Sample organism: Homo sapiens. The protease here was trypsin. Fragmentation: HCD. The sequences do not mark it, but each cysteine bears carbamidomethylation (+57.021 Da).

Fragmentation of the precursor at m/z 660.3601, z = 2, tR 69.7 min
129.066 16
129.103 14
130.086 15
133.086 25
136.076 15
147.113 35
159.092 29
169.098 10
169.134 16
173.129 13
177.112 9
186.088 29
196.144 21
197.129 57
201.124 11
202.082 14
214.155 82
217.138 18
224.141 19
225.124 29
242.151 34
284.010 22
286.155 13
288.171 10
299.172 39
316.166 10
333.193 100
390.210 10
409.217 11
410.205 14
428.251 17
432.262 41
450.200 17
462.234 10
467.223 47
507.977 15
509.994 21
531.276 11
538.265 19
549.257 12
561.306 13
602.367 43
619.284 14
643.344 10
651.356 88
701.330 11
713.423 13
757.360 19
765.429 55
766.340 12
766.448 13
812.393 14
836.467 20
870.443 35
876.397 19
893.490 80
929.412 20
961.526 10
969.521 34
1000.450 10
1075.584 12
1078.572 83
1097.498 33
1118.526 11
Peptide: QLGQGAYGIVWK
Assignment confidence: 99%
Modifications: none
Chemical formula: C62H94N16O16
Error: +1.7 ppm
Share of listed intensity explained: 67%
Protein match: Mitogen-activated protein kinase 15 (MAPK15, Q8TD08)
Location: 18-29
Protein's organism: Homo sapiens
Observed mass: 1318.706 Da
Stretches of unproven order: Q1-L2, G8-I9
Matched peaks: int GA 129.066, y1-H2O 129.103, y1-NH3 130.086, imm. Y 136.076, y1 147.113, imm. W 159.092, int GQ 186.088, a2 214.155, b2-H2O 224.141, b2-NH3 225.124, b2 242.151, int VW 286.155, b3 299.172, y2-NH3 316.166, y2 333.193, b4-H2O 409.217, b4-NH3 410.205, y3 432.262, b5-NH3 467.223, y10-NH3 2+ 531.276, b6-NH3 538.265, y5 602.367, prec-H2O 2+ 651.356, b7-NH3 701.330, b8-H2O 757.360, y6 765.429, y7 836.467, b9-H2O 870.443, y8 893.490, b10-H2O 969.521, y10 1078.572